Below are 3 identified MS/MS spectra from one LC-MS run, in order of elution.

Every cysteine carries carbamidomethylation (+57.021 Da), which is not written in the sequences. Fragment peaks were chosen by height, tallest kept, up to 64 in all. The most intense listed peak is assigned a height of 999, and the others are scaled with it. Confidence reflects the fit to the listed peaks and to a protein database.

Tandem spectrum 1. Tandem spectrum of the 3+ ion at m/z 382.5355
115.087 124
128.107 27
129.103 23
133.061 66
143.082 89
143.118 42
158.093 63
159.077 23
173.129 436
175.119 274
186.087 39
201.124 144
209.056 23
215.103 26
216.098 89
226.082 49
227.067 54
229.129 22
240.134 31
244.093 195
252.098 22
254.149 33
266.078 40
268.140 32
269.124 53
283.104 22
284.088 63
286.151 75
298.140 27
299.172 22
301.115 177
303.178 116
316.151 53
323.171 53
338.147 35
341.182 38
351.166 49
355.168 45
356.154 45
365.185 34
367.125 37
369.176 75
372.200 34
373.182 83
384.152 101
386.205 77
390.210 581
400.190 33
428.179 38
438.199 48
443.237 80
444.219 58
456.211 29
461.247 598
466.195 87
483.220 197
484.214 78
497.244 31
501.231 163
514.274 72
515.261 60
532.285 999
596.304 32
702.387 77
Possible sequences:
1. TVDQGIAASQR [99%]
Ions assigned:
| m/z | ion |
|---|---|
| 115.087 | int. AA-CO |
| 143.082 | int. AA |
| 158.093 | y1-NH3 |
| 159.077 | int. AS |
| 173.129 | a2 |
| 175.119 | y1 |
| 186.087 | int. QG |
| 201.124 | b2 |
| 215.103 | int. VD |
| 216.098 | int. SQ |
| 244.093 | int. DQ |
| 286.151 | y2-NH3 |
| 298.140 | b3-H2O |
| 299.172 | int. QGI |
| 301.115 | int. DQG |
| 303.178 | y2 |
| 316.151 | b3 |
| 372.200 | y3-H2O |
| 373.182 | y3-NH3 |
| 390.210 | y3 |
| 443.237 | y4-H2O |
| 444.219 | y4-NH3 |
| 461.247 | y4 |
| 483.220 | b5-H2O |
| 501.231 | b5 |
| 514.274 | y5-H2O |
| 515.261 | y5-NH3 |
| 532.285 | y5 |
| 596.304 | b6-H2O |
| 702.387 | y7 |

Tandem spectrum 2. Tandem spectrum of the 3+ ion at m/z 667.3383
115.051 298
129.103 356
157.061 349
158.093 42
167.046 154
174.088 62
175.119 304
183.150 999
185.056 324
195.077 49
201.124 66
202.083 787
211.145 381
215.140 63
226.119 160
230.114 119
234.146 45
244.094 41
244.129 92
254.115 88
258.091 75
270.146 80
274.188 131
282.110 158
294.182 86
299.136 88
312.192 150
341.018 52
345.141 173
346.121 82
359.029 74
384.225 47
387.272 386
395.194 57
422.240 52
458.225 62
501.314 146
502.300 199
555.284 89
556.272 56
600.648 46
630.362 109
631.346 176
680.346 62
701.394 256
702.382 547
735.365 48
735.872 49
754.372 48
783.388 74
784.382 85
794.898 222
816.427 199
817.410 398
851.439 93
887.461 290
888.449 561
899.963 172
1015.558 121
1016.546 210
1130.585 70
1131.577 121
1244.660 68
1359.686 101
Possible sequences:
1. SNPLTQDLDKADAEN[Deamidated]IVR [99%]
Ions assigned:
| m/z | ion |
|---|---|
| 158.093 | y1-NH3 |
| 174.088 | a2 |
| 175.119 | y1 |
| 183.150 | int. PL-CO |
| 185.056 | b2-NH3 |
| 202.083 | b2 |
| 211.145 | int. PL |
| 215.140 | int. LT |
| 230.114 | int. TQ |
| 244.094 | int. QD |
| 244.129 | int. DK |
| 274.188 | y2 |
| 282.110 | b3-NH3 |
| 294.182 | int. PLT-H2O |
| 299.136 | b3 |
| 312.192 | int. PLT |
| 345.141 | int. TQD |
| 387.272 | y3 |
| 395.194 | b4-NH3 |
| 458.225 | int. LTQD |
| 502.300 | y4 |
| 555.284 | int. PLTQD |
| 631.346 | y5 |
| 680.346 | y12++ |
| 702.382 | y6 |
| 735.365 | y13-H2O++ |
| 735.872 | y13-H2O++ 13C |
| 794.898 | y14++ |
| 817.410 | y7 |
| 851.439 | y15++ |
| 888.449 | y8 |
| 899.963 | y16++ |
| 1016.546 | y9 |
| 1131.577 | y10 |
| 1244.660 | y11 |
| 1359.686 | y12 |

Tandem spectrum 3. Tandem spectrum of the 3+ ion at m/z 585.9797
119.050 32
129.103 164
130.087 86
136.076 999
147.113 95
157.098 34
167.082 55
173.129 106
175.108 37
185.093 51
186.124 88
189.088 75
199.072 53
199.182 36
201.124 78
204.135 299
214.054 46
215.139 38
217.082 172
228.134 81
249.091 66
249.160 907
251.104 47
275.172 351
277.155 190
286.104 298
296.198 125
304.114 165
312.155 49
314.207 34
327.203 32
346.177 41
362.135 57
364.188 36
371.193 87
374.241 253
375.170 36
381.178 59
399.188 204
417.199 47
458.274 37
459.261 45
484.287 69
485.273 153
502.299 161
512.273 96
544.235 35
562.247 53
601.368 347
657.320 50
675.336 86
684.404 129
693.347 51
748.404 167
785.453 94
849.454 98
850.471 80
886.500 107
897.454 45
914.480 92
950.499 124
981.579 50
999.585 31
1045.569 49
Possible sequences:
1. LYSESILTTM[Oxidation]VQVAGK [99%]
Ions assigned:
| m/z | ion |
|---|---|
| 129.103 | y1-H2O |
| 130.087 | y1-NH3 |
| 136.076 | Imm-Y |
| 147.113 | y1 |
| 173.129 | int. SI-CO |
| 186.124 | y2-H2O |
| 189.088 | int. SE-CO |
| 199.072 | int. SE-H2O |
| 201.124 | int. SI |
| 204.135 | y2 |
| 215.139 | int. LT |
| 217.082 | int. SE |
| 228.134 | int. VQ |
| 249.091 | int. TM[Oxidation] |
| 249.160 | a2 |
| 251.104 | int. YS |
| 275.172 | y3 |
| 277.155 | b2 |
| 286.104 | int. SES-H2O |
| 296.198 | int. SIL-H2O |
| 304.114 | int. SES |
| 314.207 | int. SIL |
| 327.203 | int. VQV |
| 346.177 | b3-H2O |
| 364.188 | b3 |
| 374.241 | y4 |
| 375.170 | int. M[Oxidation]VQ |
| 417.199 | int. SESI |
| 485.273 | y5-NH3 |
| 502.299 | y5 |
| 562.247 | b5-H2O |
| 601.368 | y6 |
| 675.336 | b6-H2O |
| 684.404 | y7-CH4SO |
| 693.347 | b6 |
| 748.404 | y7 |
| 785.453 | y8-CH4SO |
| 849.454 | y8 |
| 886.500 | y9-CH4SO |
| 950.499 | y9 |
| 999.585 | y10-CH4SO |
| 1045.569 | y10-H2O |

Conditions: The sample was obtained from Homo sapiens. Proteins were digested with trypsin. Fragmentation | HCD.